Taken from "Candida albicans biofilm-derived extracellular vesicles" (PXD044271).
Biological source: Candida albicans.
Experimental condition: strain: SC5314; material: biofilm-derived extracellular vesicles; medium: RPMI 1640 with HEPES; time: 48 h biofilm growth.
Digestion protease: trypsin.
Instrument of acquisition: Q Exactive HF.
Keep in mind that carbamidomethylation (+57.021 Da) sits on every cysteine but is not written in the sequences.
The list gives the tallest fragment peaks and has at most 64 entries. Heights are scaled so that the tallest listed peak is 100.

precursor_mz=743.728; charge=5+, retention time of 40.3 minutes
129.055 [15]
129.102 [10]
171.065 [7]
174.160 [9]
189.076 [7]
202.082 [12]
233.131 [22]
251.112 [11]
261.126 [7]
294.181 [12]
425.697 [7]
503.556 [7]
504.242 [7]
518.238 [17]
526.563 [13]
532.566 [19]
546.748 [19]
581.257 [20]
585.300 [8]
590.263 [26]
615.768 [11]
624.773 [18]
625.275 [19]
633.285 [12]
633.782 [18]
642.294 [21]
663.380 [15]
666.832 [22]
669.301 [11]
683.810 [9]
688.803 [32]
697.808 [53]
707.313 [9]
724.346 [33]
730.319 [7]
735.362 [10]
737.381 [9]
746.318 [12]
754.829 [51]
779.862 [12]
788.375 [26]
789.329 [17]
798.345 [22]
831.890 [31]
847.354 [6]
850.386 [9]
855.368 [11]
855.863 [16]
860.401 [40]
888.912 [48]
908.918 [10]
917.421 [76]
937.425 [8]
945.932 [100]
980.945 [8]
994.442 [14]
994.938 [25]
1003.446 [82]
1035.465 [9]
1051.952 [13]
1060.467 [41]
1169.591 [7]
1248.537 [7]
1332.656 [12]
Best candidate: M(+15.99)ISHLHDGQGSSQNSNN(+0.98)GGGGSQDYFERPTSGTFK [90%]
PTMs: oxidation on M1 and deamidation on N17 | Formula: C153H228N48O59S | Intensity explained: 86% | Backbone bonds with an ion: 22 of 34 | Species: Candida albicans | Observed mass: 3713.604 Da | Stretches of unproven order: M1-I2, S3-H6, G8-Q9, F26-R28, P29-T33, F34-K35
Explained peaks:
945.932  y18^2
1003.446  y19^2
917.421  y17^2
697.808  b13^2
754.829  b14^2
888.912  y16^2
1060.467  y20^2
860.401  y15^2
724.346  y12^2
688.803  b13-H2O^2
831.890  y14^2
788.375  y13^2
590.263  b11^2
994.938  y19-NH3^2
798.345  b15^2
666.832  y11^2
233.131  a2
581.257  b11-H2O^2
625.275  b12-H2O^2 M+1
532.566  b15^3
546.748  b10^2
624.773  b12-H2O^2
633.782  b12^2
518.238  b9^2
855.863  b16^2 M+1
994.442  y19-H2O^2
1051.952  y20-NH3^2
202.082  int NS
746.318  b14-NH3^2
779.862  y13-NH3^2
1332.656  y11
294.181  y2
855.368  b16^2
669.301  y19^3
129.102  y1-H2O
735.362  b6
850.386  b7
737.381  y7
1035.465  b9
707.313  y20^3
585.300  y10^2
937.425  y18-NH3^2
425.697  b7^2
503.556  b14^3
261.126  b2
1248.537  b12-H2O
1169.591  y10